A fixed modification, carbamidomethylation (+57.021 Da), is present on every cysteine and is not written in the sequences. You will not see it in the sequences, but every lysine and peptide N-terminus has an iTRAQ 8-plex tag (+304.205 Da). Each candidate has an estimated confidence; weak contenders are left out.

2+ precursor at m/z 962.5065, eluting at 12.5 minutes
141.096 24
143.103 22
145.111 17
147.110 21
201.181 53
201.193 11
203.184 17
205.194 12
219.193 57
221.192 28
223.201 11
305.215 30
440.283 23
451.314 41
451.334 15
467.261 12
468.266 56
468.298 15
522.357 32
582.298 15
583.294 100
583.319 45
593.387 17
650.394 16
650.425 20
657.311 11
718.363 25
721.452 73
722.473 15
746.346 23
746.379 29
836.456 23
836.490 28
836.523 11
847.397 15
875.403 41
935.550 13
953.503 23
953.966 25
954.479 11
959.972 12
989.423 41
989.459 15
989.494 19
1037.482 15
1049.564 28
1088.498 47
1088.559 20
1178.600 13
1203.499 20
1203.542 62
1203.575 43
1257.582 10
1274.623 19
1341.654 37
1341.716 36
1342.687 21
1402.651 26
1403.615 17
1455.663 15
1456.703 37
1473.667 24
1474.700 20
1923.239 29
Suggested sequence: YDYENVDAGAAK
Assignment confidence: 99%
Formula: C71[13C]14H130N20[15N]2O28
Theoretical neutral mass: 1922.9835 Da
Explained intensity: 42%
Bond coverage: 11 of 11
Protein's organism: Arachis hypogaea
Order not fixed by the main ion series: none
Fragment assignments: 451.314 -> y1; 522.357 -> y2; 593.387 -> y3; 650.425 -> y4; 721.452 -> y5; 836.490 -> y6; 935.550 -> y7; 1341.716 -> y10; 1456.703 -> y11; 583.294 -> b2; 746.379 -> b3; 875.403 -> b4; 989.459 -> b5; 1203.542 -> b7; 1402.651 -> b10; 1473.667 -> b11; 1257.582 -> b8-NH3; 1455.663 -> b11-H2O; 440.283 -> a1; 718.363 -> a3; 953.503 -> p-H2O^2+; 305.215 -> tag ion

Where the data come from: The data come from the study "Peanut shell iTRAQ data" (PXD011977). Taxon: Arachis hypogaea. Enzyme used for proteolysis: trypsin. The instrument in this experiment was TripleTOF 5600.